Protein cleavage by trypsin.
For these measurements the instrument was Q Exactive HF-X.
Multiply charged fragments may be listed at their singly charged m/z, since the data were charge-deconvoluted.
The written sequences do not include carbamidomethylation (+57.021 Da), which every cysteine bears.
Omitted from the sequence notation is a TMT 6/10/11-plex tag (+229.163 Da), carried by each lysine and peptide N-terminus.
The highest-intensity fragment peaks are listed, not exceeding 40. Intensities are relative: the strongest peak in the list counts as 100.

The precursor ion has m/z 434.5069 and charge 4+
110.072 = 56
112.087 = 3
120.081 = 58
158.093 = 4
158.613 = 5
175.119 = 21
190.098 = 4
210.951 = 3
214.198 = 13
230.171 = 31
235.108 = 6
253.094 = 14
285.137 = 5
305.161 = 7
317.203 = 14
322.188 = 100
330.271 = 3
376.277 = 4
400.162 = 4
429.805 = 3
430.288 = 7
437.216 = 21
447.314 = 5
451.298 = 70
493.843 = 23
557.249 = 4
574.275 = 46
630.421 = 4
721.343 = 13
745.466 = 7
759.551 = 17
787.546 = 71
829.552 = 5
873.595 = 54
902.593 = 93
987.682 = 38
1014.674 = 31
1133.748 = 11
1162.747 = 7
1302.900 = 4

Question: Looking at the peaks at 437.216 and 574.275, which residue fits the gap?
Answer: With a residue mass of 137.059, histidine (H) matches the gap of 137.059.

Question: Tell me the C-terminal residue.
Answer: Arginine, symbol R.

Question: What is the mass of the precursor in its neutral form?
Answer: Result 1733.998 Da; calc: (m/z − 1.00728) × 4.

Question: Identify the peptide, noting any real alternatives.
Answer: SLKNIFHDFR
Conf.: 0.99

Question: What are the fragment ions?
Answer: 175.119: y_1, 322.188: y_2, 437.216: y_3, 574.275: y_4, 721.343: y_5, 317.203: b_1, 430.288: b_2, 787.546: b_3, 451.298: b_4^2+, 1014.674: b_5, 158.093: y_1-NH3, 305.161: y_2-NH3, 557.249: y_4-NH3, 759.551: a_3, 253.094: internal HD, 285.137: internal FH, 400.162: internal FHD, 110.072: imm(H), 112.087: imm(R-NH3), 120.081: imm(F), 230.171: tag ion

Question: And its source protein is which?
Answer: Solute carrier family 26 member 6 (SLC26A6, Q9BXS9), residues 688 to 697.

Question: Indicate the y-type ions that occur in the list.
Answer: y1, y2, y3, y4 and y5.

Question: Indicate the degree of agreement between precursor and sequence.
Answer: The calculated m/z comes out at 434.5068, for an error of +0.1 ppm.

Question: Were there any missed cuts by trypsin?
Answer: 1, C-terminal to K3.